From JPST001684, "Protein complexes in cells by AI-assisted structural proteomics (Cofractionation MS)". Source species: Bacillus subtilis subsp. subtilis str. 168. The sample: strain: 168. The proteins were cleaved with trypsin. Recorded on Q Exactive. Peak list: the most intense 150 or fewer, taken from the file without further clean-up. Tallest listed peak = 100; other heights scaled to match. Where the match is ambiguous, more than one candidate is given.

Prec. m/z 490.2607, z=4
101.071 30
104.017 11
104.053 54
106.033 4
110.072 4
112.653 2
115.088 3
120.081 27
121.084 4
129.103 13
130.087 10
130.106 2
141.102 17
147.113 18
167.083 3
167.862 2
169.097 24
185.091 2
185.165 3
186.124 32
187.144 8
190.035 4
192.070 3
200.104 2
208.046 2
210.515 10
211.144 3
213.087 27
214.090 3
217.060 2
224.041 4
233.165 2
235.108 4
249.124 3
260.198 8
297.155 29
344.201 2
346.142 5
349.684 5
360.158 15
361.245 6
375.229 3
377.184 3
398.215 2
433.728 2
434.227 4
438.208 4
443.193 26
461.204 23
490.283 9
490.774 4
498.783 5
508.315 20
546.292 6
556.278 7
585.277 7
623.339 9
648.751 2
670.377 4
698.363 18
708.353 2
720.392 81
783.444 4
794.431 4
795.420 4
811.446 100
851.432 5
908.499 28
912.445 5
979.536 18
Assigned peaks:
811.446 b7
720.392 y6
104.053 imm(M)
186.124 b2
101.071 imm(Q)
297.155 PAQ internal
908.499 b8
213.087 PD internal
120.081 imm(F)
169.097 b2-NH3
461.204 PDFT internal
508.315 y4
979.536 b9
698.363 b6
147.113 y1
360.158 PDF internal
129.103 y1-H2O
130.087 y1-NH3
623.339 y5
260.198 y2
585.277 b5
361.245 y3
349.684 b6^2+
851.432 y7
438.208 b4
110.072 imm(H)
121.084 imm(F) M+1
214.090 PD internal M+1
211.144 LP internal
249.124 FT internal
185.091 PD-CO internal
200.104 AQ internal
130.106 y1-H2O M+1
Suggested sequence: KGDHFILPAQMPDFTIK
How sure: 99%
Molecular formula: C91H140N22O24S; Intensity explained: 77%; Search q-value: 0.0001; Measured neutral mass: 1957.014 Da; Order not fixed by the main ion series: K1-G2, D3-H4